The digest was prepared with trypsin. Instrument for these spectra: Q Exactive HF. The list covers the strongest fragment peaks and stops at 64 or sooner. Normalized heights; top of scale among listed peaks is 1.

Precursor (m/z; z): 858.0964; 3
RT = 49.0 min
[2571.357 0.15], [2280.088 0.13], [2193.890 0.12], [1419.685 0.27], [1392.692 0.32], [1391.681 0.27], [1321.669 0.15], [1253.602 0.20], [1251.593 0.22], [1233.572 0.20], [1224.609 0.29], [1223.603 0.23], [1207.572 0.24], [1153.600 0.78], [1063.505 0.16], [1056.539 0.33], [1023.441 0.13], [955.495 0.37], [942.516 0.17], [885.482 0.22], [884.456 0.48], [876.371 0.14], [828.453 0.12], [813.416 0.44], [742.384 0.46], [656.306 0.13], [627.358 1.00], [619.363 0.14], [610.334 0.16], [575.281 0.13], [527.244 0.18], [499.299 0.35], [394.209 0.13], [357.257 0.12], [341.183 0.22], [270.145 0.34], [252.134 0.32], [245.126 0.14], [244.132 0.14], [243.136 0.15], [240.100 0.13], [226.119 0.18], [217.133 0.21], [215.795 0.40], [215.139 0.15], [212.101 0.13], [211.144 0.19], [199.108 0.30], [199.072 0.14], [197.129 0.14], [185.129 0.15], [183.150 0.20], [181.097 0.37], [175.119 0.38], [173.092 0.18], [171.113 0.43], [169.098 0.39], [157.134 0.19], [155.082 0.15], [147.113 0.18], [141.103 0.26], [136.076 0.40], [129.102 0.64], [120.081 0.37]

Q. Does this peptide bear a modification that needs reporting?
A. Negative.

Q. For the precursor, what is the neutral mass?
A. The m/z less the proton mass (1.00728), all multiplied by 3, is 2571.267 Da.

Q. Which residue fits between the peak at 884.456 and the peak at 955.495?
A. Peak-to-peak difference 71.039; matches alanine (A), residue mass 71.037.

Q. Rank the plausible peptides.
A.
1. IPFAGREYESTPAPTAAADQPINR | 99%

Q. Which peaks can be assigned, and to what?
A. 120.08: immonium F | 136.08: immonium Y | 141.10: internal-PA-CO | 155.08: internal-TA-H2O | 169.10: internal-PA | 171.11: internal-TP-CO | 173.09: internal-TA | 175.12: y1 | 181.10: internal-TP-H2O | 183.15: a2 | 199.11: internal-TP | 211.14: b2 | 217.13: internal-PF-CO | 226.12: internal-QP | 245.13: internal-PF | 252.13: internal-TPA-H2O | 270.15: internal-TPA | 341.18: internal-APTA | 499.30: y4 | 527.24: internal-PTAAAD | 610.33: y5-NH3 | 627.36: y5 | 742.38: y6 | 813.42: y7 | 884.46: y8 | 955.50: y9 | 1056.54: y10 | 1063.51: b9 | 1153.60: y11 | 1223.60: a11 | 1224.61: a11 isotope | 1233.57: b11-H2O | 1251.59: b11 | 1321.67: y13 | 1419.69: b13